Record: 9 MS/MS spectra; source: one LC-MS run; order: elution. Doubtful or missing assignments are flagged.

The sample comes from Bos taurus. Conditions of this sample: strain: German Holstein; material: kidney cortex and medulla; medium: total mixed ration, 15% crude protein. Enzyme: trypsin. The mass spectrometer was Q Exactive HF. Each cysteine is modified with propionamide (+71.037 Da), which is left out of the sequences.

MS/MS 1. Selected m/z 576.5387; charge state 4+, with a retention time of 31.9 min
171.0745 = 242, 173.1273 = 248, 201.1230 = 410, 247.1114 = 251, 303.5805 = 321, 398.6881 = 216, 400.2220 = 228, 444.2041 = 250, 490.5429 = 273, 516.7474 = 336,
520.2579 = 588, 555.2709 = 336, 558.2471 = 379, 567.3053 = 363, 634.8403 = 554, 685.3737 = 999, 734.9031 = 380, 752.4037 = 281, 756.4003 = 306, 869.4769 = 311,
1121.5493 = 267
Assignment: LSNENM[Oxidation]EVTSALQSEQHIKK selected as M+1
Posterior probability: 90%
Marked peaks:
  173.13 a2
  201.12 b2
  444.20 b4
  558.25 b5
  634.84 y11^2+
  685.37 y12^2+
  734.90 y13^2+
  869.48 y7

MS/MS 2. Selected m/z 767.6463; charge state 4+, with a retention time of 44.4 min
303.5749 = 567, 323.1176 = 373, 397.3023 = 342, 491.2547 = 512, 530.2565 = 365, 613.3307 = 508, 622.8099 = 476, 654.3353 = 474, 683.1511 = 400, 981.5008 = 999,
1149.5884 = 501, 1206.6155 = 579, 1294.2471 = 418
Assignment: VPPVLDAGHSATNPTLSTTGPAPSAHLGSANK selected as M+2
Posterior probability: 50%
Not ruled out: VPPVLDAGHSATN[Deamidated]PTLSTTGPAPSAHLGSANK selected as M+1 - 10%; none of these - 40%
Deamidation and a 13C precursor both add about 1 Da.
Marked peaks for the leading candidate:
  491.25 y10^2+
  654.34 y14^2+
  981.50 y10
  1149.59 y12
  1206.62 y13

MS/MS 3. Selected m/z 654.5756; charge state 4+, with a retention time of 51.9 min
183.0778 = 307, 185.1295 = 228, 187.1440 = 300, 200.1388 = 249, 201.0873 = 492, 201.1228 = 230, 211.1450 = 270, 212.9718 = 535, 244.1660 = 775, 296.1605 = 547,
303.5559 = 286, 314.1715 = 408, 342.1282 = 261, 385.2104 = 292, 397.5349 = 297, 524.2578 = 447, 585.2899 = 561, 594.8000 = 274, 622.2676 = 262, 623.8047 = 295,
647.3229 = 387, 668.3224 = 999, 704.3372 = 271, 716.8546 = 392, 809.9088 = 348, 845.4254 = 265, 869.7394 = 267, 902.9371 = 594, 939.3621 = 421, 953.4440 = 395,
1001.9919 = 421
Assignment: EALAINPTDAWSVHTVAHIHEM[Oxidation]R selected as M+1
Posterior probability: 80%
Not ruled out: none of these - 20%
Marked peaks:
  183.08 b2-18
  185.13 int(AL)
  201.09 b2
  201.12 int(TV)
  296.16 b3-18
  314.17 b3
  385.21 b4
  524.26 y4-64
  623.80 y10^2+
  668.32 y17^3+
  716.85 y12^2+
  809.91 y13^2+
  845.43 y14^2+
  902.94 y15^2+
  953.44 y16^2+
  1001.99 y17^2+

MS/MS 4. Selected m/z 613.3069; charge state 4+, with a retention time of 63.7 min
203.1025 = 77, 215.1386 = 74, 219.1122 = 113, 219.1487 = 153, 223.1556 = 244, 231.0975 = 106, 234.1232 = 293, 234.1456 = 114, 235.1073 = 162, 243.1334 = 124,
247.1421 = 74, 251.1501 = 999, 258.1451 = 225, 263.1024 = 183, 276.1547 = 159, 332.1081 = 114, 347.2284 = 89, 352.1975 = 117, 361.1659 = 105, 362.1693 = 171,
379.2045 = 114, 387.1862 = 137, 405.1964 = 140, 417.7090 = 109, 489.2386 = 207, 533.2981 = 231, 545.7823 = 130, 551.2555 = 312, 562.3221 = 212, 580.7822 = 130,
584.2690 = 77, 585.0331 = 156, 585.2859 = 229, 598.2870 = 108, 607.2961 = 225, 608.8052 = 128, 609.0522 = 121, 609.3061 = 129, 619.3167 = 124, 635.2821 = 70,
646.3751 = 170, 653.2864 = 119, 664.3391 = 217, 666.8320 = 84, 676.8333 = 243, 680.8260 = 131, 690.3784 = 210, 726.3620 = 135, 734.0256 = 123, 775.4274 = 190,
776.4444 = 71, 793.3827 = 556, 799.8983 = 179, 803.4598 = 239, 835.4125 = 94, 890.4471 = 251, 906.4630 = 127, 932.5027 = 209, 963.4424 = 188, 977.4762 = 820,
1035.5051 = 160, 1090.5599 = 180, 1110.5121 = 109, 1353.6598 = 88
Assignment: AYGPPVDVLWDTARGW[Dioxidation]TASSLR
Posterior probability: 35%
Not ruled out: none of these - 65%
Marked peaks:
  235.11 b2
  417.71 y7-18^2+
  533.30 y5
  608.81 p-18^4+
  609.05 p-17^4+
  609.31 p-17^4+ isotope
  619.32 y11^2+
  676.83 y12^2+
  799.90 b15^2+

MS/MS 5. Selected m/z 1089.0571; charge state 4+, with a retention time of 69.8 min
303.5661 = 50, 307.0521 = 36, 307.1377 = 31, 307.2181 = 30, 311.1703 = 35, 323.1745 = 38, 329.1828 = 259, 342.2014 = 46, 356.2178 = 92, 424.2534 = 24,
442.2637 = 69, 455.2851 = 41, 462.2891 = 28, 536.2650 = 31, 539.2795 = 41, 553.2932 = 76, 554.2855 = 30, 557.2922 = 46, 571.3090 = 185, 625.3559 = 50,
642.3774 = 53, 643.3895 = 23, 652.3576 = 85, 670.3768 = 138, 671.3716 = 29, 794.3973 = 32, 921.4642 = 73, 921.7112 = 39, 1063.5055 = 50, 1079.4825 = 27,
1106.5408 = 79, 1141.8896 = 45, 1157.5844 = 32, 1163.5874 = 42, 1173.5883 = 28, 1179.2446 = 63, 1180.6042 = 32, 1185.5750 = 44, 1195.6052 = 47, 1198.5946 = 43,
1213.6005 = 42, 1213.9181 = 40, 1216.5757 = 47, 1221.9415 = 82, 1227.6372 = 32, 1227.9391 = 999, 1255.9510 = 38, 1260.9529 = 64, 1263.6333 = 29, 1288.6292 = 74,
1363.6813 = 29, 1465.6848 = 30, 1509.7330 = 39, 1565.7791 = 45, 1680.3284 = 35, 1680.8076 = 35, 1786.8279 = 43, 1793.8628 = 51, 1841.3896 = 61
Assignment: SQLLEVPPQTQLEYTVTNLAGGPKPHSPFDSQYHETTLK selected as M+2
Posterior probability: 85%
Not ruled out: none of these - 15%
Marked peaks:
  311.17 b3-18
  329.18 b3
  342.20 int(LEV)
  356.22 int(LLE)
  424.25 b4-18
  442.26 b4
  455.29 int(LLEV)
  462.29 y4
  553.29 b5-18
  554.29 b5-17
  571.31 b5
  642.38 a6
  652.36 b6-18
  670.38 b6
  1063.51 y19^2+
  1106.54 y9
  1195.61 y32^3+
  1227.94 y33^3+
  1260.95 y34^3+
  1465.68 y12
  1565.78 y28^2+
  1680.33 y30^2+
  1786.83 y15
  1841.39 y33^2+

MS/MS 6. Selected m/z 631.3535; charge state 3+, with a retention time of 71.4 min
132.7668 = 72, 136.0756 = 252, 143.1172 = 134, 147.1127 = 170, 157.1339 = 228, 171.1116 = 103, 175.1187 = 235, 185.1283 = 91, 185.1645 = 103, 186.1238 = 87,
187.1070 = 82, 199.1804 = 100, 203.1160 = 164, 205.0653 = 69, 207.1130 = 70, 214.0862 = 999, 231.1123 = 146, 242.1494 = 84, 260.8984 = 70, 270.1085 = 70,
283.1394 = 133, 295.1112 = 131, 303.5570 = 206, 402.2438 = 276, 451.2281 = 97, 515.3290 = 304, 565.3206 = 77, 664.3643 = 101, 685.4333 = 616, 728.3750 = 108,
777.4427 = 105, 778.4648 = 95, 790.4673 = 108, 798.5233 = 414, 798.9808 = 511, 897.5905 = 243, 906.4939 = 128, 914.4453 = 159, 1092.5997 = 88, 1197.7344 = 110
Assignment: FM[Oxidation]GTELNGKVLGILGLGR selected as M+1
Posterior probability: 85%
Not ruled out: none of these - 15%
Marked peaks:
  175.12 y1
  231.11 b2-64
  295.11 b2
  402.24 y4
  515.33 y5
  685.43 y7
  790.47 y16-17^2+
  798.52 y8
  798.98 y16^2+
  897.59 y9

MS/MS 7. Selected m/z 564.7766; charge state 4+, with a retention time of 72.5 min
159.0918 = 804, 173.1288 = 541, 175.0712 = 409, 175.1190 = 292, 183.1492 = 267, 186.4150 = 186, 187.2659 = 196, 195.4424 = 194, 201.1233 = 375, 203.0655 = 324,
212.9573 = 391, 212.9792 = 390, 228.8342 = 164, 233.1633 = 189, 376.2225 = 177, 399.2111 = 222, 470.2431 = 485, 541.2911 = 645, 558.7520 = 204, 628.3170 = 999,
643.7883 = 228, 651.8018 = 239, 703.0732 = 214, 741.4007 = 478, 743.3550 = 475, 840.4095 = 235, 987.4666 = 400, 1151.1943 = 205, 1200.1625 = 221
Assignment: DSPLKSDPLWEDMLSAASHR selected as M+1
Posterior probability: 99%
Marked peaks:
  159.09 W immonium
  173.13 int(LS-28)
  175.07 a2
  175.12 y1
  201.12 int(LS)
  203.07 b2
  399.21 y3
  470.24 y4
  541.29 b5
  558.75 y10^2+
  628.32 y6
  651.80 y11^2+
  741.40 y7
  743.36 b7
  840.41 b8
  987.47 y9

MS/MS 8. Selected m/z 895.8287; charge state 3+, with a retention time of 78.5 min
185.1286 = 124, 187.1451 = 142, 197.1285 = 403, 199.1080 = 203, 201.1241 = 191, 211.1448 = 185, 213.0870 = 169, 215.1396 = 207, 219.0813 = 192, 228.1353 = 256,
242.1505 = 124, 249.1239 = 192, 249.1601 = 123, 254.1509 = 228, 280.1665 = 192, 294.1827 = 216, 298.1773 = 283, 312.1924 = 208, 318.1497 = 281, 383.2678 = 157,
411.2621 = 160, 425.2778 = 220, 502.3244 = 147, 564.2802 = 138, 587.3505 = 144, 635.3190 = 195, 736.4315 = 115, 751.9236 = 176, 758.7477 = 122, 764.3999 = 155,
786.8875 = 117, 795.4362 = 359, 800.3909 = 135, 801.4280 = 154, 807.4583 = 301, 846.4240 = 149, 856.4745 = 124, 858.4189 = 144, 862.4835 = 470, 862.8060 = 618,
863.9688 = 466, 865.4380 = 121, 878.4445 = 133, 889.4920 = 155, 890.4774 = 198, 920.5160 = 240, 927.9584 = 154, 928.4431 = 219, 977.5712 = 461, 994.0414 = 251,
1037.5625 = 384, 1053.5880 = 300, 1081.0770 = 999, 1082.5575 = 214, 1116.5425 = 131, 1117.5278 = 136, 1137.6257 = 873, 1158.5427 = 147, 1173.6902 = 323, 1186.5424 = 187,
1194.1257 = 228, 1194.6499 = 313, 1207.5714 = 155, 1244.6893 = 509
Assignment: VPTILSSFLHSPFLRPSLTESSLR selected as M+1
Posterior probability: 90%
Marked peaks:
  197.13 b2
  280.17 b3-18
  294.18 int(PTI-18)
  298.18 b3
  312.19 int(PTI)
  383.27 a4
  411.26 b4
  425.28 int(PTIL)
  751.92 y13^2+
  795.44 y14^2+
  862.48 y23^3+
  863.97 y15^2+
  889.49 p-18^3+
  920.52 y16^2+
  994.04 y17^2+
  1037.56 y18^2+
  1081.08 y19^2+
  1137.63 y20^2+
  1244.69 y22^2+

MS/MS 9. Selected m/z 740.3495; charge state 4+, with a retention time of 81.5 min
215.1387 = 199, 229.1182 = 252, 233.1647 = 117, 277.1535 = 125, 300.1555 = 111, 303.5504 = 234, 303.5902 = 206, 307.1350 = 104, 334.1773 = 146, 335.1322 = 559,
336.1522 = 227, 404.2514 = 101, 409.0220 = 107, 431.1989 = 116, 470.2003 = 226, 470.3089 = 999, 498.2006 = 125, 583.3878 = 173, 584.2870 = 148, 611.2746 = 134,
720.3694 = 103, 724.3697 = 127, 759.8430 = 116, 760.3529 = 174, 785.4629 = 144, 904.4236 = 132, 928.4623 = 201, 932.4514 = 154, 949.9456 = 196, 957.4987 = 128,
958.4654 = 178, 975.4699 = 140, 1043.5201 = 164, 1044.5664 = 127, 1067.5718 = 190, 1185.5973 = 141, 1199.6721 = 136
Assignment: LDTTETEKGPIQSM[Oxidation]FFGYLLYGN[Deamidated]YPG
Posterior probability: 45%
Not ruled out: LDTTETEKGPIQSM[Oxidation]FFGYLLYGNYPG selected as M+1 - 10%; none of these - 45%
Deamidation and a 13C precursor both add about 1 Da.
Marked peaks for the leading candidate:
  229.12 b2
  336.15 y3
  949.95 b17^2+
  975.47 b9
  1185.60 b11